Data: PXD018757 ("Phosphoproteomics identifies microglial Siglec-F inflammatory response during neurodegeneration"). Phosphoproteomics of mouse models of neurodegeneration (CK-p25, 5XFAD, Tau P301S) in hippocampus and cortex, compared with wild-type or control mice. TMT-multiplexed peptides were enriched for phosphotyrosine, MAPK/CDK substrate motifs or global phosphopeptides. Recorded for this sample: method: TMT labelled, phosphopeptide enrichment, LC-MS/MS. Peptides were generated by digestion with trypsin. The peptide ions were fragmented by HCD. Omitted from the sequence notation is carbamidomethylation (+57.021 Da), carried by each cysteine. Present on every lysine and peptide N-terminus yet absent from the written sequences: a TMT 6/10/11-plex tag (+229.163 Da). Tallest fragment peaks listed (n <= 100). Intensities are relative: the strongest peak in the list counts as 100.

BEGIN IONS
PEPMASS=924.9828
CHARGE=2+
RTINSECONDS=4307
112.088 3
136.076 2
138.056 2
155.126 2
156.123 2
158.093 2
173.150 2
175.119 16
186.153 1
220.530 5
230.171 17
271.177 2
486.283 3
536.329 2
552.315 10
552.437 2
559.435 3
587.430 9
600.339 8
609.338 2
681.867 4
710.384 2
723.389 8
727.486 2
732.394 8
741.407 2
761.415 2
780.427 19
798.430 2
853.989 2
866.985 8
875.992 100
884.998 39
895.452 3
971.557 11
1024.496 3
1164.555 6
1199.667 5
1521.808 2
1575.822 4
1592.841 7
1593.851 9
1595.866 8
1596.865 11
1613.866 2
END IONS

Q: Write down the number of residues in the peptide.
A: 11 amino acid residues.

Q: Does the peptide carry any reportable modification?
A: Yes, modified as follows: phosphorylation on S3.

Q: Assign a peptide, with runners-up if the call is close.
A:
* KAS(+79.97)EDVEYTLR (99%)

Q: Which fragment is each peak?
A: imm(R-NH3) 112.088, imm(Y) 136.076, y1-NH3 158.093, y1 175.119, whole tag 230.171, y2-NH3 271.177, b5-H3PO4++ 486.283, y4 552.315, a1 559.435, b1 587.430, b7-H3PO4++ 600.339, b8-H3PO4++ 681.867, b3-H3PO4 727.486, b9-H3PO4++ 732.394, y6 780.427, parent-H3PO4++ 875.992, y7 895.452, b5-H3PO4 971.557, y8 1024.496, y10-H3PO4 1164.555, b7-H3PO4 1199.667